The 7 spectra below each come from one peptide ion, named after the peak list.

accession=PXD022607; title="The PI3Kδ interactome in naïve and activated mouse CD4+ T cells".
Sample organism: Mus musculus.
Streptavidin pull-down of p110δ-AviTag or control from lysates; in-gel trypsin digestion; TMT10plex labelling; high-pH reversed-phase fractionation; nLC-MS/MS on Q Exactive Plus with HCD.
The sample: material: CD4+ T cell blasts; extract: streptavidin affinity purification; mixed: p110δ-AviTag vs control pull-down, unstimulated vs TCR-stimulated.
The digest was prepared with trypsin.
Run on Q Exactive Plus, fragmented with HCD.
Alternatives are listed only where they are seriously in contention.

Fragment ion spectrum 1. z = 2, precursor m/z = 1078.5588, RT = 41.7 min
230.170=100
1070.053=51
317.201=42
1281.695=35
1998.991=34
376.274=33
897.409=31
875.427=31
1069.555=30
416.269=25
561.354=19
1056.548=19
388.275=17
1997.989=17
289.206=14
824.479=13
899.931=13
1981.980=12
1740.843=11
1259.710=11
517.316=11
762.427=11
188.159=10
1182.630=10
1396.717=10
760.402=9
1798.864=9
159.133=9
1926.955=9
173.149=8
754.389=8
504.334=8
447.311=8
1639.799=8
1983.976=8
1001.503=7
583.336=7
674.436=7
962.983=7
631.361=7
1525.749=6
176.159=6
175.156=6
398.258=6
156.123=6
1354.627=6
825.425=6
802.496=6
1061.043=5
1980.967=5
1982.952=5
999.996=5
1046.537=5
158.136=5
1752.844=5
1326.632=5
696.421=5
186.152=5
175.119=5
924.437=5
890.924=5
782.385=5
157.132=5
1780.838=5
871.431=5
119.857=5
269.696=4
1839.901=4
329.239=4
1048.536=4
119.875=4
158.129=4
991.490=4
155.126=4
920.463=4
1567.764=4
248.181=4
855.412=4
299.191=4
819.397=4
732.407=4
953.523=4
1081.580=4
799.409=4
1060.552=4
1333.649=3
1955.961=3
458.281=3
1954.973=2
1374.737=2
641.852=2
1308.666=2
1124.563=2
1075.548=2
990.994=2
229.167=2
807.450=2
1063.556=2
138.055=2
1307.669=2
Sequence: [+229.1629]-SVTNEDVTQEQLGGAK[+229.1629] with a sodium ion in place of a proton (+21.982 Da) (unlocalised) (fairly high, 90%)
What each peak is: {"230.170": "whole tag", "289.206": "a1", "317.201": "b1", "376.274": "y1", "388.275": "a2", "398.258": "b2-H2O", "416.269": "b2", "447.311": "y2", "504.334": "y3", "517.316": "b3", "561.354": "y4", "631.361": "b4", "674.436": "y5", "732.407": "a5", "754.389": "y12-H2O++", "760.402": "b5", "802.496": "y6", "875.427": "b6", "920.463": "y15++", "953.523": "y7", "1063.556": "y8-H2O", "1069.555": "parent-H2O++", "1070.053": "parent-NH3++", "1075.548": "b8", "1081.580": "y8", "1182.630": "y9", "1281.695": "y10", "1326.632": "a10", "1354.627": "b10", "1396.717": "y11", "1525.749": "y12", "1639.799": "y13", "1740.843": "y14", "1752.844": "a15", "1780.838": "b15", "1839.901": "y15"}

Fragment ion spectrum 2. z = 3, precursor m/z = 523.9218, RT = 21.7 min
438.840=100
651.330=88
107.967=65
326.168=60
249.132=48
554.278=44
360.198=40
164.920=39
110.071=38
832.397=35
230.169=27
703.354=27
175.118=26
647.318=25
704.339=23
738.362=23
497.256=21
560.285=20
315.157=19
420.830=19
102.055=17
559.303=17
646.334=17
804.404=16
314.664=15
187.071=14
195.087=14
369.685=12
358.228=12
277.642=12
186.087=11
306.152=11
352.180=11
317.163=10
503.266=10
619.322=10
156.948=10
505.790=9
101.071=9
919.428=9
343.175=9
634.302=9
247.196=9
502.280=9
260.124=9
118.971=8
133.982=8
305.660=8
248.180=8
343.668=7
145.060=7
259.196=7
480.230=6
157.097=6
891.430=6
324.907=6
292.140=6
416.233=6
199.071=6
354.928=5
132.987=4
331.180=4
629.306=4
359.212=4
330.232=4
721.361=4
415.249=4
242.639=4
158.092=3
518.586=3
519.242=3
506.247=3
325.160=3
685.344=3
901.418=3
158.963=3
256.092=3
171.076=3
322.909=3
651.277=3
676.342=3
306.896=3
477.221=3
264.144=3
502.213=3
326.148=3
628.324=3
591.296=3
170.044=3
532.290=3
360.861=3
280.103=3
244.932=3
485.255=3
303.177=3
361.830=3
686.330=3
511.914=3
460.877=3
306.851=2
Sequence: [+229.1629]-QGSGSGQ[+0.9840]SPGHGQR (high, 99%)
What each peak is: {"101.071": "imm(Q)", "110.071": "imm(H)", "145.060": "int GS", "158.092": "y1-NH3", "175.118": "y1", "186.087": "int GQ", "187.071": "int GQ[+0.9840]", "195.087": "int GH", "230.169": "whole tag", "249.132": "y4++", "277.642": "y5++", "292.140": "int PGH", "303.177": "y2", "326.168": "y6++", "330.232": "a1", "343.175": "y3-NH3", "358.228": "b1", "360.198": "y3", "369.685": "y7++", "415.249": "b2", "477.221": "int PGHGQ", "480.230": "y4-NH3", "485.255": "b3-NH3", "497.256": "y4", "502.280": "b3", "554.278": "y5", "559.303": "b4", "628.324": "b5-H2O", "629.306": "b5-NH3", "646.334": "b5", "651.330": "y6", "685.344": "b6-H2O", "686.330": "b6-NH3", "703.354": "b6", "738.362": "y7", "804.404": "a7", "832.397": "b7", "891.430": "a8", "901.418": "b8-H2O", "919.428": "b8"}

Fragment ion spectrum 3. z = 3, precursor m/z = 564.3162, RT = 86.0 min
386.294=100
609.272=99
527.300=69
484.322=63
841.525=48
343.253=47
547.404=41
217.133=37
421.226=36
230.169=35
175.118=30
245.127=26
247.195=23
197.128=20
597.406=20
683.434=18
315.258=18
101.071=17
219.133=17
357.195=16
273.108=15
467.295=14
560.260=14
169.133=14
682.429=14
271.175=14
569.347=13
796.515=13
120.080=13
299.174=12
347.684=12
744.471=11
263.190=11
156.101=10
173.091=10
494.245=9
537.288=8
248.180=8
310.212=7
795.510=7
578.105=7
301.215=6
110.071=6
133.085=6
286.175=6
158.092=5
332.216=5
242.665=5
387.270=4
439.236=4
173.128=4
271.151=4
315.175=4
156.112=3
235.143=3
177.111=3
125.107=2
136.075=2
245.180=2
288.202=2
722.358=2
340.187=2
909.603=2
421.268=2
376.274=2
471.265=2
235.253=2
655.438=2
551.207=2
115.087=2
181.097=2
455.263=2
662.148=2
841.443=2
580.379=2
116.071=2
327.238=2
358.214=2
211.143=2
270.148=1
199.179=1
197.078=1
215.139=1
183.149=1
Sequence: [+229.1629]-LC[+47.9847]DIQPFLPVLR (fairly high, 90%)
What each peak is: {"101.071": "imm(Q)", "120.080": "imm(F)", "158.092": "y1-NH3", "175.118": "y1", "230.169": "whole tag", "242.665": "y4++", "271.175": "y2-NH3", "288.202": "y2", "310.212": "int LPV", "315.258": "a1", "343.253": "b1", "387.270": "y3", "421.268": "y7++", "455.263": "int PFLP", "467.295": "y4-NH3", "484.322": "y4", "494.245": "b2", "580.379": "y5-NH3", "597.406": "y5", "609.272": "b3", "722.358": "b4", "744.471": "y6", "841.525": "y7"}

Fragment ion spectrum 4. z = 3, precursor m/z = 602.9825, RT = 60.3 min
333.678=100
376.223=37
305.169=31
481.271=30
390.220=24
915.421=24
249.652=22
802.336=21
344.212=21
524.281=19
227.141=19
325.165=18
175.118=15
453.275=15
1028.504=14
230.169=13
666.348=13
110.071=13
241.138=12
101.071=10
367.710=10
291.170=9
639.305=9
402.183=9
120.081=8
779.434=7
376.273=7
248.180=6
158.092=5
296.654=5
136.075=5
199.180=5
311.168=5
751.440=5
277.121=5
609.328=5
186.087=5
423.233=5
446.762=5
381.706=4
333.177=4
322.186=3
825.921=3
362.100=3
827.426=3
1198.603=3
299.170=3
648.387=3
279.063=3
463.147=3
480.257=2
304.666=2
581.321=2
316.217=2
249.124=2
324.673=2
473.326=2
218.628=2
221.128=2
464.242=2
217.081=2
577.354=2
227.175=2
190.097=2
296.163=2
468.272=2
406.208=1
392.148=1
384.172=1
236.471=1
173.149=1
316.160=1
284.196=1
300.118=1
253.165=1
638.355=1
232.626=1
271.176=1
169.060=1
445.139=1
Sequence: [+229.1629]-NHQGLLLM[+31.9898]DTTFR (fairly high, 90%)
What each peak is: {"101.071": "imm(Q)", "110.071": "imm(H)", "120.081": "imm(F)", "158.092": "y1-NH3", "175.118": "y1", "186.087": "int QG", "199.180": "int LL-CO", "217.081": "int DT", "221.128": "int TF-CO", "227.175": "int LL", "230.169": "whole tag", "232.626": "b2-NH3++", "241.138": "b2++", "249.124": "int TF", "277.121": "int LM[+31.9898]", "279.063": "int M[+31.9898]D", "284.196": "int GLL", "296.163": "b3-H2O++", "296.654": "b3-NH3++", "299.170": "int QGL", "305.169": "b3++", "316.217": "a1", "322.186": "y2", "324.673": "b4-H2O++", "325.165": "b4-NH3++", "333.678": "b4++", "344.212": "b1", "381.706": "b5-NH3++", "390.220": "b5++", "392.148": "int LM[+31.9898]D", "406.208": "y3-NH3", "423.233": "y3", "446.762": "b6++", "453.275": "a2", "464.242": "b2-NH3", "481.271": "b2", "524.281": "y4", "609.328": "b3", "638.355": "a4", "639.305": "y5", "666.348": "b4", "751.440": "a5", "779.434": "b5", "802.336": "y6", "915.421": "y7", "1028.504": "y8", "1198.603": "y10"}

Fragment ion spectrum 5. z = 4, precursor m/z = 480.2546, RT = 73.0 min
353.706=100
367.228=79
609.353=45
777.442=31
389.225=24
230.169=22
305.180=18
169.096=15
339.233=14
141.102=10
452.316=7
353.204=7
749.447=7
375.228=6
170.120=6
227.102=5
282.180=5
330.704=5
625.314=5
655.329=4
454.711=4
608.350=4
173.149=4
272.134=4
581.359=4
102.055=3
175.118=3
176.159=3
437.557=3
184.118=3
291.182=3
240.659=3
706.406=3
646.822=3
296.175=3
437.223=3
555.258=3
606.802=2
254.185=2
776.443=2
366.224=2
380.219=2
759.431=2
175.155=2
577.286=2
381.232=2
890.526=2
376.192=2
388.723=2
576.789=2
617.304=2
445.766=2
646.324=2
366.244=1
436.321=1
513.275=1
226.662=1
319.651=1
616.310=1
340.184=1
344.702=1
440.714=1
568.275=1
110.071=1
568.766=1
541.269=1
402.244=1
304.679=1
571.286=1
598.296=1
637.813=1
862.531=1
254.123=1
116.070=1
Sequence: [+229.1629]-HLEPALAFQLELNR + a calcium ion in place of two protons (+37.947 Da) (site open) (fairly high, 90%)
What each peak is: {"102.055": "imm(E)", "110.071": "imm(H)", "141.102": "int PA-CO", "169.096": "int PA", "175.118": "y1", "184.118": "b1++", "227.102": "int EP", "230.169": "whole tag", "240.659": "b2++", "272.134": "y2-NH3", "282.180": "int PAL", "296.175": "b3-H2O++", "305.180": "b3++", "339.233": "a1", "340.184": "int LEP", "344.702": "b4-H2O++", "353.706": "b4++", "367.228": "b1", "380.219": "b5-H2O++", "389.225": "b5++", "402.244": "y3", "445.766": "b6++", "452.316": "a2", "571.286": "y9++", "581.359": "a3", "606.802": "y10++", "609.353": "b3", "646.324": "y11-H2O++", "646.822": "y11-NH3++", "655.329": "y11++", "706.406": "b4", "749.447": "a5", "759.431": "b5-H2O", "777.442": "b5", "862.531": "a6", "890.526": "b6"}

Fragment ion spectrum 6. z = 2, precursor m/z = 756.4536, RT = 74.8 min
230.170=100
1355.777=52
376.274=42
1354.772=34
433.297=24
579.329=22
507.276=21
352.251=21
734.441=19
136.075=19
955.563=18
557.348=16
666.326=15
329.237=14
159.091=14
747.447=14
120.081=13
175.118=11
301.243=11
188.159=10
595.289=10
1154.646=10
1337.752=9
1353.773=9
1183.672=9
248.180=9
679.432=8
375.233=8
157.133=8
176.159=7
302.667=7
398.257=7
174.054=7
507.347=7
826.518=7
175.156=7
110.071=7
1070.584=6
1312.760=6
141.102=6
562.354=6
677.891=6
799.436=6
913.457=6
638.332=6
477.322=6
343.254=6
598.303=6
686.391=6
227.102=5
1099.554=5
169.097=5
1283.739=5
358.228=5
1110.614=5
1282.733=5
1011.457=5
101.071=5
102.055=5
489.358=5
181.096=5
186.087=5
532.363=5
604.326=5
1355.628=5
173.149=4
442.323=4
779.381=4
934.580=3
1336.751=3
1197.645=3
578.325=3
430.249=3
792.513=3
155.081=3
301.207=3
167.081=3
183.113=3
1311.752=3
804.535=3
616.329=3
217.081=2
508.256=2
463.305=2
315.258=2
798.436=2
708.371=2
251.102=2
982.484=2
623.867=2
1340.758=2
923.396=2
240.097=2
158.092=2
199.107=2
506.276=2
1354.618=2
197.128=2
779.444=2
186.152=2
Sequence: [+229.1629]-VLDELTLTK[+229.1629] with a sodium ion in place of a proton (+21.982 Da) (unlocalised) (fairly high, 90%)
What each peak is: {"230.170": "whole tag", "301.243": "a1", "329.237": "b1", "376.274": "y1", "442.323": "b2", "477.322": "y2", "557.348": "b3", "708.371": "b4", "747.447": "parent-H2O++", "804.535": "y5", "955.563": "y6", "1070.584": "y7", "1183.672": "y8"}

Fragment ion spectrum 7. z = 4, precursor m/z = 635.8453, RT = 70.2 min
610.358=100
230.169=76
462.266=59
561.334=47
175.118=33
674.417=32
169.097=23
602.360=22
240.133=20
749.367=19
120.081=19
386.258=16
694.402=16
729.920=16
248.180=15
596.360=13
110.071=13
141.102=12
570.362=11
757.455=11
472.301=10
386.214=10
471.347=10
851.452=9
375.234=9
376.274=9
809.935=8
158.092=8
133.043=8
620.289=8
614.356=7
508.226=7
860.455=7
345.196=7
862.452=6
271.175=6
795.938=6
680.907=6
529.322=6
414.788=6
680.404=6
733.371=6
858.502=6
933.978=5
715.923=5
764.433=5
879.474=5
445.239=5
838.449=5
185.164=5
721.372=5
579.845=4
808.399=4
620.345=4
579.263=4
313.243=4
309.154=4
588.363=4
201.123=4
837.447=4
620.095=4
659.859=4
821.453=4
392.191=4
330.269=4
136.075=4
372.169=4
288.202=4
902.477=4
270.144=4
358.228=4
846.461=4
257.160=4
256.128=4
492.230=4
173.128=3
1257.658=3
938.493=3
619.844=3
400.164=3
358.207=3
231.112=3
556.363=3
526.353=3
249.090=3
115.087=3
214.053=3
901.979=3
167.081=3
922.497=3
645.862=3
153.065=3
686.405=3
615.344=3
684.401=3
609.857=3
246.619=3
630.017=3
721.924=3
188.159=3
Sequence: [+229.1629]-DM[+31.9898]AGLLK[+229.1629]PAAC[+57.0215]TM[+15.9949]LVSSLR (fairly high, 90%)
What each peak is: {"133.043": "imm(C(cam))", "141.102": "int PA-CO", "158.092": "y1-NH3", "169.097": "int PA", "173.128": "int SL-CO", "175.118": "y1", "201.123": "int SL", "230.169": "whole tag", "240.133": "int PAA", "249.090": "int TM[+15.9949]", "271.175": "y2-NH3", "288.202": "y2", "345.196": "b1", "358.207": "y3-NH3", "375.234": "y3", "400.164": "int PAAC[+57.0215]", "445.239": "y4-NH3", "462.266": "y4", "471.347": "int LK[+229.1629]", "508.226": "b2", "526.353": "int K[+229.1629]PA", "561.334": "y5", "579.263": "b3", "610.358": "b7++", "619.844": "parent-CH4SO++++", "620.095": "parent-CH4SO++++ M+1", "620.345": "parent-CH4SO++++ M+2", "674.417": "y6", "694.402": "b9++", "721.372": "a5", "729.920": "b10++", "749.367": "b5", "757.455": "y7-CH4SO", "809.935": "b11++", "821.453": "y7", "851.452": "b12-H2O++", "858.502": "y8-CH4SO", "860.455": "b12++", "862.452": "b6", "922.497": "y8", "933.978": "b13++", "1257.658": "y12-CH4SO"}